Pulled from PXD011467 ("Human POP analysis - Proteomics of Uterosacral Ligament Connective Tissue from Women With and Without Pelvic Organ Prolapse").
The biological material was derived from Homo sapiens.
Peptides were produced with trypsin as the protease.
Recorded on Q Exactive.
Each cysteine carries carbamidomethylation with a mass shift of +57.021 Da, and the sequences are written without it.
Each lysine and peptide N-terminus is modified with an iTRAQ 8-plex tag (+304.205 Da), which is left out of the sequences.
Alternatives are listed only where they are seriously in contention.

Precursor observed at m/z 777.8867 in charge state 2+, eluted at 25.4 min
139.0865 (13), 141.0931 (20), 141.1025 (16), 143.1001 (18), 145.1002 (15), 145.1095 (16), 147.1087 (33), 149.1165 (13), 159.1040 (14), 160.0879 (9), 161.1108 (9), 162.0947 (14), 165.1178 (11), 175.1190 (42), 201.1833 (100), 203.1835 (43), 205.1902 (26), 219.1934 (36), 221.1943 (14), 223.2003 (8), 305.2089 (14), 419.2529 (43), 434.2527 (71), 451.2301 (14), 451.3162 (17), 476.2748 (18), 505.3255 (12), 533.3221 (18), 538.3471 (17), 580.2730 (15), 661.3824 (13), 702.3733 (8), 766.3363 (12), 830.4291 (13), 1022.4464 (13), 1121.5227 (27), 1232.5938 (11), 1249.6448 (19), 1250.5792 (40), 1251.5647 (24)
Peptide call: EVQQGEEFER
Match confidence: very strong, 99%
Mods: only the fixed ones
Elemental formula: C59[13C]7H103N18[15N]O24
Precursor error: -2.6 ppm
Share of listed intensity explained: 27%
From protein: Adenylate kinase isoenzyme 1 (AK1, P00568)
Position in protein: 98-107
Organism: Homo sapiens
Precursor neutral mass: 1553.759 Da
Order not shown by the fragments: G5-E6, F8-E9
Ions assigned:
139.0865 13 ?
141.0931 20 ?
141.1025 16 ?
143.1001 18 ?
145.1002 15 ?
145.1095 16 ?
147.1087 33 ?
149.1165 13 ?
159.1040 14 ?
160.0879 9 ?
161.1108 9 ?
162.0947 14 ?
165.1178 11 ?
175.1190 42 y1+
201.1833 100 ?
203.1835 43 ?
205.1902 26 ?
219.1934 36 ?
221.1943 14 ?
223.2003 8 ?
305.2089 14 ?
419.2529 43 ?
434.2527 71 b1+
451.2301 14 y3+
451.3162 17 ?
476.2748 18 ?
505.3255 12 a2+
533.3221 18 b2+
538.3471 17 ?
580.2730 15 y4+
661.3824 13 b3+
702.3733 8 ?
766.3363 12 y6+
830.4291 13 ?
1022.4464 13 y8+
1121.5227 27 y9+
1232.5938 11 ?
1249.6448 19 ?
1250.5792 40 ?
1251.5647 24 ?